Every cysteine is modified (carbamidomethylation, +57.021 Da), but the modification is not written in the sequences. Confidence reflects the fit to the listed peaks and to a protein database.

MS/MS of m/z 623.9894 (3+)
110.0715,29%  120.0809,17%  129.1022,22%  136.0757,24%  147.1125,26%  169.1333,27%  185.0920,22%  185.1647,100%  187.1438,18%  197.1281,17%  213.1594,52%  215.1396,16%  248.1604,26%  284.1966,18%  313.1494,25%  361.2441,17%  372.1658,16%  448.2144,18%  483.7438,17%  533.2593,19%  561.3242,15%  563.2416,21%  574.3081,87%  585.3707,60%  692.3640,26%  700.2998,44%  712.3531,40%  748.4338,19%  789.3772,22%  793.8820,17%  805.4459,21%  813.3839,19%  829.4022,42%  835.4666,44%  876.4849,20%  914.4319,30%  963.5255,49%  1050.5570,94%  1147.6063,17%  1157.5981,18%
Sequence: IVAYHESGHALMAELTK 0.99
Modified residues: none
Elemental formula: C83H132N22O25S
Intensity explained: 49%
Backbone bonds with an ion: 11 of 16
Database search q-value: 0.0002
Measured neutral mass: 1868.946 Da
Order not fixed by the main ion series: I1-V2, H5-E6, S7-H9, A13-E14
Labelled peaks: 185.1647 a2, 213.1594 b2, 829.4022 y15²⁺, 712.3531 y13²⁺, 110.0715 imm(H), 147.1125 y1, 248.1604 y2, 692.3640 y6, 136.0757 imm(Y), 129.1022 y1-H2O, 805.4459 y7, 876.4849 y8, 533.2593 b10²⁺, 284.1966 b3, 1157.5981 y11, 187.1438 internal-LT-CO, 197.1281 internal-LT-H2O, 793.8820 y14²⁺, 361.2441 y3, 372.1658 internal-AYH, 215.1396 internal-LT, 561.3242 y5

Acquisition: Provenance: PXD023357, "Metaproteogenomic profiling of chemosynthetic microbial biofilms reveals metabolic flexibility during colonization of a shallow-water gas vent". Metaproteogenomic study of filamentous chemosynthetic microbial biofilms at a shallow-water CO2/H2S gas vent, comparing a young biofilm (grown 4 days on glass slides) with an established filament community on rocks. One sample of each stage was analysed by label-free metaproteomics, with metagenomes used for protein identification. Sample details: organism: microbial mat metagenome (Epsilon- and Gammaproteobacteria); material: filamentous microbial biofilm; setting: shallow-water marine gas vent, about 3 m depth; extract: total protein, Laemmli buffer and urea, in-gel trypsin digest; method: label-free nanoLC-MS/MS, C18, Q Exactive HF, data-dependent acquisition. Proteins were digested with trypsin.